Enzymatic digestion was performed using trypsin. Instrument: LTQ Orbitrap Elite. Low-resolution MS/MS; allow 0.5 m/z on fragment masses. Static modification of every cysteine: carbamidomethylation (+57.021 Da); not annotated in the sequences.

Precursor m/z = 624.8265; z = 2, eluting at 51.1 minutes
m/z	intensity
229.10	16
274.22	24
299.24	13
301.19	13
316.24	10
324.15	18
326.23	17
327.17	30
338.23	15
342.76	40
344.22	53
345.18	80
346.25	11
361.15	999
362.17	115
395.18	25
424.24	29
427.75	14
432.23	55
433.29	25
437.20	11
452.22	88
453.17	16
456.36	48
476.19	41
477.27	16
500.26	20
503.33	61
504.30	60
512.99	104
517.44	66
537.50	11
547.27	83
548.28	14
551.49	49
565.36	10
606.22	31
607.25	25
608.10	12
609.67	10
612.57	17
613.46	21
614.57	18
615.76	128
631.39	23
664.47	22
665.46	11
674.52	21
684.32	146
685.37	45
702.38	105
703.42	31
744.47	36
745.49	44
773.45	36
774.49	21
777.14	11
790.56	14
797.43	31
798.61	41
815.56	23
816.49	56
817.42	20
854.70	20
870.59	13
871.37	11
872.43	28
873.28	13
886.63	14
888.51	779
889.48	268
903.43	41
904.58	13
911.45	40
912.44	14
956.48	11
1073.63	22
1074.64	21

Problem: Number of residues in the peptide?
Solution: Length: 11 residues.

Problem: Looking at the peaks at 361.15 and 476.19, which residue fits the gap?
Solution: It works out to 115.04, which fits aspartate (D) (residue mass 115.03).

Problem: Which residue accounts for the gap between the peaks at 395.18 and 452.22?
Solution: Observed difference: 57.04. Matching residue: glycine (G). Residue mass: 57.02.

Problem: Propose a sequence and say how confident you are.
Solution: [-17.0265]-QILGGLHADWR (very high, 99%)

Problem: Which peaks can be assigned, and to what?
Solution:
- 344.22: y_2-NH3
- 361.15: y_2
- 362.17: y_2 13C
- 395.18: b_4
- 424.24: a_5
- 452.22: b_5
- 453.17: b_5 13C
- 456.36: y_8^2
- 476.19: y_3
- 477.27: y_3 13C
- 512.99: y_9^2
- 547.27: y_4
- 615.76: parent-H2O^2
- 684.32: y_5
- 702.38: b_7
- 703.42: b_7 13C
- 773.45: b_8
- 774.49: b_8 13C
- 797.43: y_6
- 888.51: b_9
- 889.48: b_9 13C
- 911.45: y_8
- 912.44: y_8 13C

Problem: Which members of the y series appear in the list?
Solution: y2, y3, y4, y5, y6, y8 and y9.